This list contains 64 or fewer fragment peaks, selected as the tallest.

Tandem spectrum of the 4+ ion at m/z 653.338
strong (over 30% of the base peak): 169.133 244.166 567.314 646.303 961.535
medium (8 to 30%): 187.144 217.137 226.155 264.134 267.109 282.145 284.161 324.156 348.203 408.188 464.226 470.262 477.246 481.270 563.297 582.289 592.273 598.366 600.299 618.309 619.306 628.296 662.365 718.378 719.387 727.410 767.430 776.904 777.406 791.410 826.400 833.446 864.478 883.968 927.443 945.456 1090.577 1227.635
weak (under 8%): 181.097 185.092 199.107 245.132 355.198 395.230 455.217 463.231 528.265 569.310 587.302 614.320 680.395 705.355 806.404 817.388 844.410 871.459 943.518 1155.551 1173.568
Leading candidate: [Formyl]-KADTTTPTTIDPIHEPPSLPPEPK - very weak, 20%; alternatively KADT[Formyl]TTPTTIDPIHEPPSLPPEPK - very weak, 15%; alternatively KADTT[Formyl]TPTTIDPIHEPPSLPPEPK - very weak, 15%; alternatively KADTTT[Formyl]PTTIDPIHEPPSLPPEPK - very weak, 15%; alternatively another sequence or form - very weak, 35%
The doubt is over which residue is modified.
Precursor neutral mass: 2609.323 Da
Fragment assignments (top candidate): {"y2": 244.166, "y4": 470.262, "y5": 567.314, "y5++": 284.161, "y6": 680.395, "y7": 767.430, "y8": 864.478, "y9": 961.535, "y9++": 481.270, "y10": 1090.577, "y11": 1227.635, "y11++": 614.320, "y13++": 719.387, "y14++": 776.904, "y15++": 833.446, "y16++": 883.968, "b6": 646.303, "b8": 844.410, "b9": 945.456, "b11": 1173.568, "y2-H2O": 226.155, "y3-H2O": 355.198, "y9-H2O": 943.518, "b6-H2O": 628.296, "b8-H2O": 826.400, "b9-H2O": 927.443, "b9-H2O++": 464.226, "b11-H2O": 1155.551, "a6": 618.309, "internal-TP-H2O": 181.097, "internal-PS": 185.092, "internal-TP": 199.107, "internal-PPS-H2O": 264.134, "internal-HE": 267.109, "internal-PPS": 282.145, "internal-EPP": 324.156, "internal-PIH": 348.203, "internal-PPSL": 395.230, "internal-DPIH": 463.231, "internal-PIHE": 477.246, "internal-PTTID": 528.265, "y14++ M+1": 777.406}

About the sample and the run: Sample origin: Homo sapiens. Recorded for this sample: strain: HEK293T; material: Myc-BRD4 immunoprecipitate gel band; genotype: overexpression of Myc-BRD4. Cleaved with trypsin. MS2 spectra: HCD, acquired on Orbitrap Fusion Lumos.